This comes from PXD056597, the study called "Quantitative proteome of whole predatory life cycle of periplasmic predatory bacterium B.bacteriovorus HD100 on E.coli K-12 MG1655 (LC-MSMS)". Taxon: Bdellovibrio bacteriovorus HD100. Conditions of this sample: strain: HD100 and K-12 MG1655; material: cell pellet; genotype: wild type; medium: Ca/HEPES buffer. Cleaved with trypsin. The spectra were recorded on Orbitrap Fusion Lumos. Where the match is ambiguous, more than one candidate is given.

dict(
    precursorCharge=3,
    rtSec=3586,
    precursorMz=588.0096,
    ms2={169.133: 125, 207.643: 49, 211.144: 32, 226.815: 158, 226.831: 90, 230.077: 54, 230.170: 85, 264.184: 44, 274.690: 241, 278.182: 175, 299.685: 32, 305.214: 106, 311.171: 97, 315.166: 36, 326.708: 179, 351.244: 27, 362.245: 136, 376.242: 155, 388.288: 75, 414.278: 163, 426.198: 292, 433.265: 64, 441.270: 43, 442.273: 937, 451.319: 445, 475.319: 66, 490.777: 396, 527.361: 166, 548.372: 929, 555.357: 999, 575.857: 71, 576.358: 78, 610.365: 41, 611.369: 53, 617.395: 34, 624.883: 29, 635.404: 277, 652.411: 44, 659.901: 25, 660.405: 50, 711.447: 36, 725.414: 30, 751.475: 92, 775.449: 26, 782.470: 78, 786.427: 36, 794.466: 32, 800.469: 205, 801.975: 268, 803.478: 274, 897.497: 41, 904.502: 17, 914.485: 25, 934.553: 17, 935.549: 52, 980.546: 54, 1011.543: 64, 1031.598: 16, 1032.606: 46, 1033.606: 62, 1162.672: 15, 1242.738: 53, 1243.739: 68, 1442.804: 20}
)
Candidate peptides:
#1 (tmtpro)-HLPVNDFSPK(tmtpro) 0.99
Elemental formula: C69[13C]14H130N16[15N]4O21 | Monoisotopic mass: 1761.0070 Da | Explained intensity: 70% | Cleavages seen: 9 of 9 | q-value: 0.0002 | Protein: Chromosome partitioning protein ParA (B9G79_07560, A0A1Z3N7K3) | Location: 224-233 | Protein's organism: Bdellovibrio bacteriovorus | Neutral mass: 1761.007 Da | Order taken from the database: none
Interpreted peaks: internal LP (211.144); internal ND (230.077); y2^2 (274.690); b2^2 (278.182); whole tag (305.214); internal PVN (311.171); b3^2 (326.708); b4^2 (376.242); a1 (414.278); internal PVND (426.198); b5^2 (433.265); b1 (442.273); y1 (451.319); b6^2 (490.777); a2 (527.361); y2 (548.372); b2 (555.357); y3-H2O (617.395); y3 (635.404); b3 (652.411); b4 (751.475); y4 (782.470); y5 (897.497); b6 (980.546); y6 (1011.543)